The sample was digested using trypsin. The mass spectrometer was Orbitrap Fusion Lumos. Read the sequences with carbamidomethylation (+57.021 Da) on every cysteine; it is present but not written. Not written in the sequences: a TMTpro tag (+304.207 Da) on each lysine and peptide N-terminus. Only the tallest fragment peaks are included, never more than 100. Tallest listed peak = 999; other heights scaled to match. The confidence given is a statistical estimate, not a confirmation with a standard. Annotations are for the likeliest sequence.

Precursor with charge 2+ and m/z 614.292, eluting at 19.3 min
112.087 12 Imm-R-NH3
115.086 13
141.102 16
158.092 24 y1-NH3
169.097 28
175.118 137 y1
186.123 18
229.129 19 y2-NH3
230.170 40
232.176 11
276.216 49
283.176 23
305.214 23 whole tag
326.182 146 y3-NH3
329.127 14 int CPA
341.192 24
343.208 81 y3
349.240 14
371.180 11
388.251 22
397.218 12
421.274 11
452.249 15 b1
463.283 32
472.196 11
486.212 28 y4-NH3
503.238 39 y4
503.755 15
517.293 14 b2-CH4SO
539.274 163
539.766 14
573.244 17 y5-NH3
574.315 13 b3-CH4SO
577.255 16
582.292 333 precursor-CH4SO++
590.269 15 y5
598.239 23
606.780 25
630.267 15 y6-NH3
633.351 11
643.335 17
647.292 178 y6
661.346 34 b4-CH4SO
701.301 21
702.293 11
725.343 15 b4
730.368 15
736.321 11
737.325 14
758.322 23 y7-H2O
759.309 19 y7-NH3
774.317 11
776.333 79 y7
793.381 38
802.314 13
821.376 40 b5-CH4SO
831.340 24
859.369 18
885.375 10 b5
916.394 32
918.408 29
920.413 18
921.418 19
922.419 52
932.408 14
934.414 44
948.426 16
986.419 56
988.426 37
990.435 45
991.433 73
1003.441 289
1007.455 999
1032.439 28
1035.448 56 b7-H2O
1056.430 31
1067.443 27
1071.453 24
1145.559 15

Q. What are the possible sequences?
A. M(ox)EGSCPAR
ID confidence: firm, 99%

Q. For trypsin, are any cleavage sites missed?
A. Zero missed sites.

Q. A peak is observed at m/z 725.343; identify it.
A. The m/z 725.343 peak is b4, meaning the first 4 residues (MEGS), charge 1+.

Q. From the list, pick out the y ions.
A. y1, y3, y4, y5, y6 and y7.

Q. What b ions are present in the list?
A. b1, b4 and b5.